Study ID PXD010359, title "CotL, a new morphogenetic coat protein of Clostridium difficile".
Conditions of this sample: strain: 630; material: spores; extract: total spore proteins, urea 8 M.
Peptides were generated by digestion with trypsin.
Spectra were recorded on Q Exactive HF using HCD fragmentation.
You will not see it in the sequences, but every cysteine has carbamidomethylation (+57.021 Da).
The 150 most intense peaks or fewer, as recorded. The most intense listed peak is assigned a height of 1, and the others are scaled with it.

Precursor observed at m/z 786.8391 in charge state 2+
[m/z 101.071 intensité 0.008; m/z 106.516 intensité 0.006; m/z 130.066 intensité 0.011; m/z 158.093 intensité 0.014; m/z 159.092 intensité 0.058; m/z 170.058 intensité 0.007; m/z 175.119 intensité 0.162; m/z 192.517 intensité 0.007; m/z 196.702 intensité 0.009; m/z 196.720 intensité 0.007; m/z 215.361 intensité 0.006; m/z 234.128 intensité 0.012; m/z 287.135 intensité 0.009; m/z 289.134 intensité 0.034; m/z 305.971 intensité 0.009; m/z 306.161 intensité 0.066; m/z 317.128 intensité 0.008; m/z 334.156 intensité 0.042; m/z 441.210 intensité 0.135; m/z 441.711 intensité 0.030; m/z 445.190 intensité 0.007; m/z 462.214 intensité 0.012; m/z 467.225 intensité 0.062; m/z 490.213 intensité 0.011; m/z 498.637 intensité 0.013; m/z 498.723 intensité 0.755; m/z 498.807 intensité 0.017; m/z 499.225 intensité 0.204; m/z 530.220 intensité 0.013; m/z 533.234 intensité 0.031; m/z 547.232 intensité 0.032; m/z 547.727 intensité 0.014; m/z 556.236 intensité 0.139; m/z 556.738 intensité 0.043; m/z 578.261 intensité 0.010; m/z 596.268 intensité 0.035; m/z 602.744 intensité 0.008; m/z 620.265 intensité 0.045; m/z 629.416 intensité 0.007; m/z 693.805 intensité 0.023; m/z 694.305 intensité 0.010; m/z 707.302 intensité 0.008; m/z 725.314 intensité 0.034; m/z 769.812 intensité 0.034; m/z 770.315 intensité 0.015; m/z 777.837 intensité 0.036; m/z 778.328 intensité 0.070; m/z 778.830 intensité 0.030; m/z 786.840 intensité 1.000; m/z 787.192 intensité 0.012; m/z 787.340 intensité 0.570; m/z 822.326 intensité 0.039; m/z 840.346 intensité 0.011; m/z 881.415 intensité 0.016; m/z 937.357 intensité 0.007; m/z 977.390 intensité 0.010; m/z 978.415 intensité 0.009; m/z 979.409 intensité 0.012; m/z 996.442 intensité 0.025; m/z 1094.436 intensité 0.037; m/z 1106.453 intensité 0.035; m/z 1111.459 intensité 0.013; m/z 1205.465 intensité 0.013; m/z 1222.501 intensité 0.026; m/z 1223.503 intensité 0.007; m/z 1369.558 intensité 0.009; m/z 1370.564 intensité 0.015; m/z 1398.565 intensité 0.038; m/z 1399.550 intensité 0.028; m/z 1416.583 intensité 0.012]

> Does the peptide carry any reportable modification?
Yes. Modification list: deamidation on N4.

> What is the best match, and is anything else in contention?
WFQN(deam)DREEYER
Conf.: 0.99

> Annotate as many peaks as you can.
imm. Q (101.07) | y1-NH3 (158.09) | imm. W (159.09) | y1 (175.12) | y2-NH3 (287.14) | a2 (306.16) | b2 (334.16) | y6^2 (441.21) | y6^2 iso1 (441.71) | b3-NH3 (445.19) | b3 (462.21) | y3 (467.23) | y7-NH3^2 (490.21) | y7^2 (498.72) | y7^2 iso1 (499.23) | internal-DREE (530.22) | y8-H2O^2 (547.23) | y8^2 (556.24) | y8^2 iso1 (556.74) | y4-H2O (578.26) | y4 (596.27) | y9^2 (620.27) | y10^2 (693.81) | y10^2 iso1 (694.31) | y5-H2O (707.30) | y5 (725.31) | precursor-H2O^2 (777.84) | precursor-NH3^2 (778.33) | precursor-NH3^2 iso1 (778.83) | precursor^2 (786.84) | precursor^2 iso1 (787.34) | y6 (881.42) | y7-NH3 (979.41) | y7 (996.44) | y8-NH3 (1094.44) | b8 (1106.45) | y8 (1111.46) | y9-NH3 (1222.50) | y9-NH3 iso1 (1223.50) | y10-NH3 (1369.56) | a10 (1370.56) | b10 (1398.57)

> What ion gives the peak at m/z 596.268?
m/z 596.268 = y4; the last 4 residues (EYER), charge 1+.

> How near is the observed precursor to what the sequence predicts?
Since the calculated m/z is 786.8393, the error works out to -0.3 ppm.